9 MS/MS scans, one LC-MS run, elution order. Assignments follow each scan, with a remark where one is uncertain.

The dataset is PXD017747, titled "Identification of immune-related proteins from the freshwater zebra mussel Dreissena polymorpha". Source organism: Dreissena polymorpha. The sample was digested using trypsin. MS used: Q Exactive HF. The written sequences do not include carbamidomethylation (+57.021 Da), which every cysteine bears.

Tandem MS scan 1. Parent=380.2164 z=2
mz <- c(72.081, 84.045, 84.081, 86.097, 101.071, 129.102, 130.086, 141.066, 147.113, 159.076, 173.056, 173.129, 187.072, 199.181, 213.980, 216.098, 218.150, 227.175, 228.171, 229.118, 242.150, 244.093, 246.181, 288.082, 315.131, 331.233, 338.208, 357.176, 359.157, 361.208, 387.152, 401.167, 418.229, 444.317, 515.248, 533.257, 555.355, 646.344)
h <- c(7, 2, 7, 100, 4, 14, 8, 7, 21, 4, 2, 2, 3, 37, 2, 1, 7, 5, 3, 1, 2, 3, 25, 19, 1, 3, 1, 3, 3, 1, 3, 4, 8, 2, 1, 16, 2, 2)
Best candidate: LIDGDVK 98%
Peak labels: imm(V) (72.081), imm(K-NH3) (84.081), imm(L/I) (86.097), y1-H2O (129.102), y1-NH3 (130.086), y1 (147.113), internal DG (173.056), a2 (199.181), b2 (227.175), y2-H2O (228.171), internal ID (229.118), y2 (246.181), internal DGD (288.082), y3 (361.208), internal DGDV (387.152), internal IDGD (401.167), y4 (418.229), y5-H2O (515.248), y5 (533.257), y6 (646.344)

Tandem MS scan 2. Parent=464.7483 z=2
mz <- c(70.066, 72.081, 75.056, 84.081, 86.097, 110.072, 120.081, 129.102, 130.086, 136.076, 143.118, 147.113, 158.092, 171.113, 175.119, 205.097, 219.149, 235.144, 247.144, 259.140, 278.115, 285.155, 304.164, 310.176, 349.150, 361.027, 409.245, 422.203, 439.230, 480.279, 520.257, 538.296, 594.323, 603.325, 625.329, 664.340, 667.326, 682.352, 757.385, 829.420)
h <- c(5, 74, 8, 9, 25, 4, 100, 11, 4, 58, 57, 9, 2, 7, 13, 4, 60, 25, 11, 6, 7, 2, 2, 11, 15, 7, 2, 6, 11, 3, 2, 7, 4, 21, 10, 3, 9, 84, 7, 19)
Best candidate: no confident match

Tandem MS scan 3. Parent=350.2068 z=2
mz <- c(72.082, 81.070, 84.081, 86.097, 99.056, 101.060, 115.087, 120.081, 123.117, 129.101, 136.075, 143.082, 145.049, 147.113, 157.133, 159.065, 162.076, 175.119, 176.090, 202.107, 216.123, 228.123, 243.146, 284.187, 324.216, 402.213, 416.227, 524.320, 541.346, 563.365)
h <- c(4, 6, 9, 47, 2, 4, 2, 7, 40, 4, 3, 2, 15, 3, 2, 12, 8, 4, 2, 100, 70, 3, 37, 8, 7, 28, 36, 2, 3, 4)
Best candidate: no peptide assigned

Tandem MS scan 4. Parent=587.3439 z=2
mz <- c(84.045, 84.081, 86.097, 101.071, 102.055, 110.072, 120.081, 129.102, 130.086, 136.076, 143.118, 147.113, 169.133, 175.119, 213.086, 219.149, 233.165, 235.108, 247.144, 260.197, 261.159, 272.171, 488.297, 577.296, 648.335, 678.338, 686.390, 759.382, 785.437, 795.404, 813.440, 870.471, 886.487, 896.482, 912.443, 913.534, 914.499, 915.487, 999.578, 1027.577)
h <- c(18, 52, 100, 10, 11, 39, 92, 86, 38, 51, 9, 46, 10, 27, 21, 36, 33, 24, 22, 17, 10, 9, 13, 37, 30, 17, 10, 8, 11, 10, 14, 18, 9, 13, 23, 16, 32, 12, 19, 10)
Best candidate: no reliable match

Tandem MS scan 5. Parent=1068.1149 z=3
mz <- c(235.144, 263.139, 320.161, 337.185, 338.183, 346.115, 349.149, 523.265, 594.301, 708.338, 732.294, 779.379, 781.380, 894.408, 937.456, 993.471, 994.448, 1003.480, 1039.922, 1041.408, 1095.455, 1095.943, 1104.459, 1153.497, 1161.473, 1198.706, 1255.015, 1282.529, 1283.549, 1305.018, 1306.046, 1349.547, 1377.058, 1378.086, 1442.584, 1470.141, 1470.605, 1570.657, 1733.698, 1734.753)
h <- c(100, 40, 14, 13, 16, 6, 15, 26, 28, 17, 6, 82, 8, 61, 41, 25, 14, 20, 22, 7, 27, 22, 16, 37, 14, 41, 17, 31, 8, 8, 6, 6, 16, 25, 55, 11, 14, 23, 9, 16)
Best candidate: unidentified

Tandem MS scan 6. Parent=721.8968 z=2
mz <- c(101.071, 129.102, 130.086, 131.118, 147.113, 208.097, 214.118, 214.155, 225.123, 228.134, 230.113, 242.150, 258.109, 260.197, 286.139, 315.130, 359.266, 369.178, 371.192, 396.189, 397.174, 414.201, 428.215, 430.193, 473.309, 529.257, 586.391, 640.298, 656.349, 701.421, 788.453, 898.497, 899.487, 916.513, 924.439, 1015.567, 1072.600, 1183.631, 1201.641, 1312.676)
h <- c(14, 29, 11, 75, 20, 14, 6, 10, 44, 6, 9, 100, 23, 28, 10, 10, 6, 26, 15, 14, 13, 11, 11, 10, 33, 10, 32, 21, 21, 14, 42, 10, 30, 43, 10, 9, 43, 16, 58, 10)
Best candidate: unknown

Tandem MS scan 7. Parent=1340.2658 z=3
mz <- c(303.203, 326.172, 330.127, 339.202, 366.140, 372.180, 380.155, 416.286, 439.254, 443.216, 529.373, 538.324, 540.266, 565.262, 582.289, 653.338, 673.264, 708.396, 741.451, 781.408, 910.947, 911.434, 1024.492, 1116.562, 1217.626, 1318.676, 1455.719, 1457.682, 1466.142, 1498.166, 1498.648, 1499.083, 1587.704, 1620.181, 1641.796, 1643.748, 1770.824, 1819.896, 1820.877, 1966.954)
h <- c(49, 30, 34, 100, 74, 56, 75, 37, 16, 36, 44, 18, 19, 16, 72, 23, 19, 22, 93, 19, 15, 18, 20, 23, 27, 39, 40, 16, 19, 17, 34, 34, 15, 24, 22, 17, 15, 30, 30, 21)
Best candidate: none found

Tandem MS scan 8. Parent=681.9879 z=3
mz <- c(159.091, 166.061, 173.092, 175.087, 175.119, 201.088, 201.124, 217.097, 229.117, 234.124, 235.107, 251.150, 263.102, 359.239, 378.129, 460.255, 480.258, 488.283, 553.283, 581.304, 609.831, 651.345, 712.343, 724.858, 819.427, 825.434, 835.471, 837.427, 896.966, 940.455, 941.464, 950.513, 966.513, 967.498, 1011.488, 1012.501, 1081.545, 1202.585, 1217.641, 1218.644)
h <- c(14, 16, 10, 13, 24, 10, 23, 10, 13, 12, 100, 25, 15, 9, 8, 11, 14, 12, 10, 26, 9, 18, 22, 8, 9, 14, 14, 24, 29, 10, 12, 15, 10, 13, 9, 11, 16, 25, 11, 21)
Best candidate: unknown

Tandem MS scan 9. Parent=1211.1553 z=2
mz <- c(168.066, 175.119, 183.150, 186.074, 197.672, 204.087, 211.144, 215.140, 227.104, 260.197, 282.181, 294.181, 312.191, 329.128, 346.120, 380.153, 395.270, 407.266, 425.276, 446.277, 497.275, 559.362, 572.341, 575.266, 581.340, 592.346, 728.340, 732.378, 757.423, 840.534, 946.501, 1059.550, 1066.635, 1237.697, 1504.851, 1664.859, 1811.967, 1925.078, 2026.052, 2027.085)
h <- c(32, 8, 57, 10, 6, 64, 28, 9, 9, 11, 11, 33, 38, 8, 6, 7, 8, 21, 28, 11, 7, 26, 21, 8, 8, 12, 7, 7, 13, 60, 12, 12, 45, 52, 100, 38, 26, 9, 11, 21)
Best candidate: unassigned